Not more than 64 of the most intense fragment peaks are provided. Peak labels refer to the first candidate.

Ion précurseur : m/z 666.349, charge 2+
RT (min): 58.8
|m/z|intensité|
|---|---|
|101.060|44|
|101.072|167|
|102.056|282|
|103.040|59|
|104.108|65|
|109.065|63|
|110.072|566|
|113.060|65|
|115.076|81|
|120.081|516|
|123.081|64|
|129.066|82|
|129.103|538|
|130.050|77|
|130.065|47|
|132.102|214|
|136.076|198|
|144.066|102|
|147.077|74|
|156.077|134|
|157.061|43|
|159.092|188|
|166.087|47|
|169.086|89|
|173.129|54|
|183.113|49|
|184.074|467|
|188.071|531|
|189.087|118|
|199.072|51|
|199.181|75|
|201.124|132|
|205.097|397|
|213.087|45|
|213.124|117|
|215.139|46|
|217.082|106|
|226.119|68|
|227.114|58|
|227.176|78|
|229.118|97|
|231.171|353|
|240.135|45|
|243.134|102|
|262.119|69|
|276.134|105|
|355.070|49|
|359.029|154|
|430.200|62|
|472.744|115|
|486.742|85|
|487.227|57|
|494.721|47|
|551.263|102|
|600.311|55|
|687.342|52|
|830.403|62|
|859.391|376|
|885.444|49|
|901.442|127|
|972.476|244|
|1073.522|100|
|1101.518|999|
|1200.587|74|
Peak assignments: y1 +L (132.102) | y2 +V (231.171) | b2 +SE (217.082) | b4 +NR (487.227) | b5 +I (600.311) | b6 +S (687.342) | b8 +GD (859.391) | b8^2+ (430.200) | b9 +L (972.476) | b9^2+ (486.742) | b10 +E (1101.518) | b10^2+ (551.263) | b11 +V (1200.587) | b2-H2O (199.072) | a2 (189.087) | a10 (1073.522) | immonium E (102.056)
Putative peptide: SENRISGDLEVL [near certain]
Elemental formula: C55H94N16O22
Matched intensity: 34%
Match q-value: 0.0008
Measured neutral mass: 1330.683 Da
Residues the ladder does not order: S1-E2, N3-R4, G7-D8

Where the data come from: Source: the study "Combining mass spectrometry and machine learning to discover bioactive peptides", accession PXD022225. Species: Mus musculus. Recorded for this sample: material: brain; strain: C57BL/KS; genotype: Lepr db/+; health: lean control; time: age 15 weeks. The experiment did not involve protease digestion of the sample. Ion dissociation was performed by HCD.